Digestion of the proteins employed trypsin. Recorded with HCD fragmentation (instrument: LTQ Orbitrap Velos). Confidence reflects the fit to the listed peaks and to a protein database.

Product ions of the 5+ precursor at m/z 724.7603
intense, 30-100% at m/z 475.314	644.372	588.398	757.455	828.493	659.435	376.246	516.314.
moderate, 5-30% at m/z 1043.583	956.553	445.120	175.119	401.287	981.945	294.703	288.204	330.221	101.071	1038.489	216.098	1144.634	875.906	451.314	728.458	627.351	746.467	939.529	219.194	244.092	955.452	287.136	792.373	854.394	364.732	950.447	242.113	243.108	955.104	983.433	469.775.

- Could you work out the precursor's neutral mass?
  M = (m/z − 1.00728) × 5 = 3618.765 Da.

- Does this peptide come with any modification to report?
  Yes. Modification(s): an iTRAQ 8-plex tag on the N-terminus, oxidation on M6 and oxidation on M11.

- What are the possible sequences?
  - (itraq8)-AVLASM(ox)DNENM(ox)HTPDIGGQGTTSQAIQDIIR	almost certain

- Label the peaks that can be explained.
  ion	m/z
y1	175.119
y2	288.204
y3	401.287
y4	516.314
y5	644.372
y6	757.455
y7	828.493
y8	956.553
y9	1043.583
y10	1144.634
b1	376.246
b2	475.314
b3	588.398
b4	659.435
b5	746.467
b13 2+	875.906
b15 2+	981.945
b16 2+	1038.489
y5-NH3	627.351
y8-NH3	939.529
y8-H2O 2+	469.775
b5-H2O	728.458
internal SQ	216.098
internal GGQ	243.108
internal NE	244.092
internal QGT	287.136
imm. Q	101.071